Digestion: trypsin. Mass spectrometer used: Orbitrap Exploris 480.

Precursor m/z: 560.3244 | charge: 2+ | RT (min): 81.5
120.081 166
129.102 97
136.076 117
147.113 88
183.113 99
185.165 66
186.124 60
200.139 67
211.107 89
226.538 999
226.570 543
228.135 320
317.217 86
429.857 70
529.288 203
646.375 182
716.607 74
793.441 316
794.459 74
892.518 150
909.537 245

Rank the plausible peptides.
LNVFSELGIK (confidence 0.99)

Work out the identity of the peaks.
120.081	imm(F)
129.102	y1-H2O
147.113	y1
200.139	a2
211.107	b2-NH3
228.135	b2
317.217	y3
646.375	y6
793.441	y7
892.518	y8

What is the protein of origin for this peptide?
Carbonic anhydrase (FOMPIDRAFT_1029646, S8EEG7, Fomitopsis schrenkii), residues 40 to 49.

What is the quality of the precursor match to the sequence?
The theoretical m/z is 560.3241, which gives an error of +0.6 ppm.

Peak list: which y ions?
y1, y3, y6, y7 and y8.